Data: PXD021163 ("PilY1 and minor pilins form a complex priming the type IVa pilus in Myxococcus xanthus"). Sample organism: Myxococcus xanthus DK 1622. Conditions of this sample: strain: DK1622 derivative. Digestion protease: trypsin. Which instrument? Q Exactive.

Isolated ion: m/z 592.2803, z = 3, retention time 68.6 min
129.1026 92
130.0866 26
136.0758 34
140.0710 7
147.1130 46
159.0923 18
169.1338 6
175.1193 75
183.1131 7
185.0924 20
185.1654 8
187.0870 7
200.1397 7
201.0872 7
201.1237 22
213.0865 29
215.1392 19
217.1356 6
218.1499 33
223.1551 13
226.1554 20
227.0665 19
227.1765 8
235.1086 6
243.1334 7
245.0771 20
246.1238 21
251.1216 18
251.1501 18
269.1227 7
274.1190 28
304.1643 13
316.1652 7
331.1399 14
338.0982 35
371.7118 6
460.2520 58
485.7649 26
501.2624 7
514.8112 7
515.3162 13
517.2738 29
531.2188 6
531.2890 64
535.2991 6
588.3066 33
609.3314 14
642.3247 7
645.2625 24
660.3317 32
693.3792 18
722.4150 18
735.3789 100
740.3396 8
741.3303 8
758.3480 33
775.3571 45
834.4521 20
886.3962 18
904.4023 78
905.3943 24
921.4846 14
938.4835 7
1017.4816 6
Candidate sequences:
- SWEQNLIEDEAGVER [0.99]
Modified residues: none
Theoretical neutral mass: 1773.8170 Da
Precursor error: +1.2 ppm
Share of listed intensity explained: 37%
Backbone bonds with an ion: 11 of 14
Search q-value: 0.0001
Protein match: CoA binding domain protein (MXAN_1966, Q1DAX2)
Precursor neutral mass: 1773.819 Da
Marked peaks:
129.1026 92 ?
130.0866 26 ?
136.0758 34 ?
140.0710 7 ?
147.1130 46 ?
159.0923 18 imm. W
169.1338 6 ?
175.1193 75 y1
183.1131 7 ?
185.0924 20 ?
185.1654 8 ?
187.0870 7 ?
200.1397 7 ?
201.0872 7 ?
201.1237 22 ?
213.0865 29 ?
215.1392 19 ?
217.1356 6 ?
218.1499 33 ?
223.1551 13 ?
226.1554 20 ?
227.0665 19 ?
227.1765 8 ?
235.1086 6 ?
243.1334 7 ?
245.0771 20 ?
246.1238 21 a2
251.1216 18 ?
251.1501 18 ?
269.1227 7 ?
274.1190 28 b2
304.1643 13 y2
316.1652 7 ?
331.1399 14 ?
338.0982 35 ?
371.7118 6 ?
460.2520 58 y4
485.7649 26 ?
501.2624 7 ?
514.8112 7 ?
515.3162 13 ?
517.2738 29 ?
531.2188 6 b4
531.2890 64 y5
535.2991 6 ?
588.3066 33 ?
609.3314 14 ?
642.3247 7 y6-H2O
645.2625 24 b5
660.3317 32 y6
693.3792 18 ?
722.4150 18 ?
735.3789 100 ?
740.3396 8 b6-H2O
741.3303 8 ?
758.3480 33 b6
775.3571 45 y7
834.4521 20 ?
886.3962 18 y8-H2O
904.4023 78 y8
905.3943 24 ?
921.4846 14 ?
938.4835 7 ?
1017.4816 6 y9